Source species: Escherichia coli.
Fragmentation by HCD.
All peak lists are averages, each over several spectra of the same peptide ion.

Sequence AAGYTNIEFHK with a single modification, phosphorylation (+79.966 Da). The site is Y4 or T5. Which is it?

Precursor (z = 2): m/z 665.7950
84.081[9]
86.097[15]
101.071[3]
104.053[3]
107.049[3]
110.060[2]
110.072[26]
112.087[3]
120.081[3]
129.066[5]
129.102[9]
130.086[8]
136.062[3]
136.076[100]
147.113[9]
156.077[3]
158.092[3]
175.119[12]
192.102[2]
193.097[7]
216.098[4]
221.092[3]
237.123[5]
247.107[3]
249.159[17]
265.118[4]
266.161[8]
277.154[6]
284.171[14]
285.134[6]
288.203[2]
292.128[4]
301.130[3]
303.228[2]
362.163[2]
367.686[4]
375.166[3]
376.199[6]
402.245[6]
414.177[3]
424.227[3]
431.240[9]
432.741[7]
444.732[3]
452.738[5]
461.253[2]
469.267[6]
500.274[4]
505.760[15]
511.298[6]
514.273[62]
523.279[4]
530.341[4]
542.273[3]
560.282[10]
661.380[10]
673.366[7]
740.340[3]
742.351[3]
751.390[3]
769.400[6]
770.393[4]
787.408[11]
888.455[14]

The site turns out to be Y4: AAGY[Phospho]TNIEFHK. Placement on Y4 fits y(7)^2 at 444.732 and y(7) at 888.455; placement on T5 does not.

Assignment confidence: firm, 98%
Fragment assignments:
- 147.113: y(1) +K
- 284.171: y(2) +H
- 431.240: y(3) +F
- 560.282: y(4) +E
- 673.366: y(5) +I
- 787.408: y(6) +N
- 888.455: y(7) +T
- 444.732: y(7)^2
- 129.102: y(1)-H2O
- 130.086: y(1)-NH3
- 266.161: y(2)-H2O
- 542.273: y(4)-H2O
- 769.400: y(6)-H2O
- 101.071: internal AG-CO
- 129.066: internal AG
- 216.098: internal TN
- 285.134: internal FH
- 414.177: internal EFH
- 84.081: imm. K-NH3
- 86.097: imm. L/I
- 110.072: imm. H
- 120.081: imm. F
- 136.076: imm. Y
- 770.393: y(6)-H2O iso1